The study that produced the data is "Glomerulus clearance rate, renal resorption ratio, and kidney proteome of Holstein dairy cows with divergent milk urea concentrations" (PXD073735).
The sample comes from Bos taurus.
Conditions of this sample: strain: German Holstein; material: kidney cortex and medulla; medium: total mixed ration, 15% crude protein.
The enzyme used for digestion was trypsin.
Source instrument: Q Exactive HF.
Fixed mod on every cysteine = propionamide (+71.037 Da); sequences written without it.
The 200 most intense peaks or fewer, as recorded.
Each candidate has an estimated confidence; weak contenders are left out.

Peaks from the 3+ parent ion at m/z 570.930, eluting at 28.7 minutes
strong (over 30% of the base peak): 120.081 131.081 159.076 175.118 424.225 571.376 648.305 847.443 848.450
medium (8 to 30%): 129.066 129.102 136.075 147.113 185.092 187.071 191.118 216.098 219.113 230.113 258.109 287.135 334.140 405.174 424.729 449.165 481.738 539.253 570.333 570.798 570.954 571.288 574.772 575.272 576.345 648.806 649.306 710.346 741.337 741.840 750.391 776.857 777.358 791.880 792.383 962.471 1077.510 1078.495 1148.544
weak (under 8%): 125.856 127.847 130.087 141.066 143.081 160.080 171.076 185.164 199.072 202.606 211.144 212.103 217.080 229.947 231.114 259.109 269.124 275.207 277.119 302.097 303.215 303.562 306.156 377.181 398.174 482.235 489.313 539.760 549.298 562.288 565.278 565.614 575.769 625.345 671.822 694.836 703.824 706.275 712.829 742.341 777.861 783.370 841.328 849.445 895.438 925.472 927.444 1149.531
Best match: SAAGEFADDPCSSVKR, probability 99%
Modifications: only the fixed ones; Formula: C70H111N21O27S; Theoretical neutral mass: 1709.7679 Da; Intensity explained: 71%; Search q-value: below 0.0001; From protein: Catenin alpha-1 (CTNNA1, Q3MHM6); Protein positions: 106-121; Residues whose order the peaks leave open: S1-A2, S13-V14
Peak annotations: 175.118 -> y1 +R, 303.215 -> y2 +K, 489.313 -> y4 +SV, 576.345 -> y5 +S, 750.391 -> y6 +C, 847.443 -> y7 +P, 424.225 -> y7 2+, 962.471 -> y8 +D, 481.738 -> y8 2+, 539.253 -> y9 2+ +D, 1148.544 -> y10 +A, 574.772 -> y10 2+, 648.305 -> y11 2+ +F, 712.829 -> y12 2+ +E, 741.337 -> y13 2+ +G, 776.857 -> y14 2+ +A, 159.076 -> b2 +SA, 230.113 -> b3 +A, 287.135 -> b4 +G, 703.824 -> y12-H2O 2+, 141.066 -> b2-H2O, 212.103 -> b3-H2O, 269.124 -> b4-H2O, 131.081 -> a2, 129.066 -> internal AG, 143.081 -> internal AA, 187.071 -> internal GE, 191.118 -> internal FA-CO, 219.113 -> internal FA, 258.109 -> internal AGE, 259.109 -> internal EF-H2O, 277.119 -> internal EF, 302.097 -> internal ADD, 334.140 -> internal GEF, 405.174 -> internal AGEF, 449.165 -> internal FADD, 120.081 -> imm. F, 160.080 -> b2 M+1, 231.114 -> b3 M+1, 424.729 -> y7 2+ M+1, 482.235 -> y8 2+ M+1, 575.272 -> y10 2+ M+1, 575.769 -> y10 2+ M+2, 648.806 -> y11 2+ M+1, 649.306 -> y11 2+ M+2, 741.840 -> y13 2+ M+1, 742.341 -> y13 2+ M+2, 777.358 -> y14 2+ M+1, 777.861 -> y14 2+ M+2, 848.450 -> y7 M+1